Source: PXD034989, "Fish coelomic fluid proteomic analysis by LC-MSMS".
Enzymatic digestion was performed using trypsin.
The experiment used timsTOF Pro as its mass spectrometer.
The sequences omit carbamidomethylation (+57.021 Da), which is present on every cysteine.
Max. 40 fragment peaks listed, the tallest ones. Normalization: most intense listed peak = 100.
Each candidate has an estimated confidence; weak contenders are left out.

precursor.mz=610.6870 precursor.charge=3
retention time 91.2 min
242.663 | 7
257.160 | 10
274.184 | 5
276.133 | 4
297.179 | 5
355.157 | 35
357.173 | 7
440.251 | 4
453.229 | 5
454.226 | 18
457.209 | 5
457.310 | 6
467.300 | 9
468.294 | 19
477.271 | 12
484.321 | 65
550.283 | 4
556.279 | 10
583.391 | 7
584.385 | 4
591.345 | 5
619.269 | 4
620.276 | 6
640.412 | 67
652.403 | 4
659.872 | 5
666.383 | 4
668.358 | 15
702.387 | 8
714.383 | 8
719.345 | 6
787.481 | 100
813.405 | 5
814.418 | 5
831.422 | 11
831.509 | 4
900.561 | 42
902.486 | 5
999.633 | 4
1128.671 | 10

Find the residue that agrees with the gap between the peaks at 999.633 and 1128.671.
The gap is 129.038, which matches glutamate (E), residue mass 129.043.

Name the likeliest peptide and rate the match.
LVYTPQEVLFGVPIVR
P(correct): 0.99
Also possible: none found

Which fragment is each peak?
y4^2+	242.663
y2-17	257.160
y2	274.184
QEV internal	357.173
PQEV internal	454.226
y4-17	467.300
b4	477.271
y4	484.321
y5	583.391
y6	640.412
b6	702.387
PQEVLF internal	714.383
y7	787.481
b7-18	813.405
b7	831.422
y8	900.561
y9	999.633
y10	1128.671